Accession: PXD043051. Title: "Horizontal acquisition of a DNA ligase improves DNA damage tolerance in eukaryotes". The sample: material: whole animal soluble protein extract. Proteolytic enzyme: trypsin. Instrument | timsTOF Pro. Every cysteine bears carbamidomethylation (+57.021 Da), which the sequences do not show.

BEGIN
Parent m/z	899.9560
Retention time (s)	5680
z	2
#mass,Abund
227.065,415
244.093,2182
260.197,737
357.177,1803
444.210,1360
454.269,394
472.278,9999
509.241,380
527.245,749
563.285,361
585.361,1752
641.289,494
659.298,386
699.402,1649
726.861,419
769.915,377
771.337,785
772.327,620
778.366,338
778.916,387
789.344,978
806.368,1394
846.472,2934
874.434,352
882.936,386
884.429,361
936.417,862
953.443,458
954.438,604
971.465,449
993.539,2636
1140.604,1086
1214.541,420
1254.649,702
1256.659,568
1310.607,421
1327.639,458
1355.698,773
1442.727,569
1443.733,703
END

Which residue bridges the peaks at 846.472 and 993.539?
The observed gap, 147.067, agrees with the residue mass of phenylalanine (F), 147.068.

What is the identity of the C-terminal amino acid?
That is lysine (K).

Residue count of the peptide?
Peptide length = 15 residues.

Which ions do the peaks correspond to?
227.065 b2-NH3 | 244.093 b2 | 260.197 y2 | 357.177 b3 | 444.210 b4 | 454.269 y4-H2O | 472.278 y4 | 527.245 b5-H2O | 585.361 y5 | 641.289 b6-H2O | 659.298 b6 | 699.402 y6 | 789.344 b7-NH3 | 806.368 b7 | 846.472 y7 | 936.417 b8-NH3 | 953.443 b8 | 993.539 y8 | 1140.604 y9 | 1214.541 b10 | 1254.649 y10 | 1310.607 b11-NH3 | 1327.639 b11 | 1355.698 y11 | 1442.727 y12 | 1443.733 y12+i

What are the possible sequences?
DQLSTNFFFNIPDLK
Probability: 99%
Close rivals: none

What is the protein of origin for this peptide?
Enoyl reductase (ER) domain-containing protein (EDS130_LOCUS1061, A0A814E3E7, Adineta ricciae), residues 30 to 44 (other genes whose proteins hold it: 1).

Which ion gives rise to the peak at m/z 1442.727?
Ion y12 is the peak at m/z 1442.727: the last 12 residues (STNFFFNIPDLK), charge 1+.

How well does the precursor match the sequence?
The m/z calculates to 899.9542, so the error is +2.1 ppm.

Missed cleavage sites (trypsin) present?
It has none.